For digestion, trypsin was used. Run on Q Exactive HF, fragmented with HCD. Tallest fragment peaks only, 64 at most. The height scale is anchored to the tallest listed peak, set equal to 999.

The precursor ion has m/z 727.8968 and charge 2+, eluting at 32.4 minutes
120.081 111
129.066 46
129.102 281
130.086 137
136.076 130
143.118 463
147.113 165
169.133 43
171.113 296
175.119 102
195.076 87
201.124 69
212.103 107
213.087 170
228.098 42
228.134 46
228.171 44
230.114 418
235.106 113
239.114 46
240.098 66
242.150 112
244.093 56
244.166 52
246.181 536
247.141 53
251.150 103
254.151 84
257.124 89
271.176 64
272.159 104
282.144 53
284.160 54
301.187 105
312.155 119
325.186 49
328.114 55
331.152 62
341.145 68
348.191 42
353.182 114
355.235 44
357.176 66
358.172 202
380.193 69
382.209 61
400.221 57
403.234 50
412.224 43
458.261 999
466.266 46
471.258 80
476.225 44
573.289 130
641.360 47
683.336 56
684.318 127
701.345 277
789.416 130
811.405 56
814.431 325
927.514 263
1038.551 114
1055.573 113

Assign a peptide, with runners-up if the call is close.
AVTQQLIQDPDVK
Probability correct: 0.99

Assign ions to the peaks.
* 147.113 = y1
* 246.181 = y2
* 458.261 = y4
* 573.289 = y5
* 701.345 = y6
* 814.431 = y7
* 927.514 = y8
* 1055.573 = y9
* 171.113 = b2
* 272.159 = b3
* 400.221 = b4
* 641.360 = b6
* 129.102 = y1-18
* 130.086 = y1-17
* 228.171 = y2-18
* 683.336 = y6-18
* 684.318 = y6-17
* 1038.551 = y9-17
* 254.151 = b3-18
* 382.209 = b4-18
* 143.118 = a2
* 244.166 = a3
* 201.124 = int VT
* 212.103 = int TQ-18
* 213.087 = int DP
* 230.114 = int TQ
* 242.150 = int QL
* 244.093 = int QD
* 257.124 = int QQ
* 312.155 = int PDV
* 328.114 = int DPD
* 341.145 = int QDP
* 355.235 = int QLI
* 357.176 = int IQD
* 358.172 = int TQQ
* 471.258 = int TQQL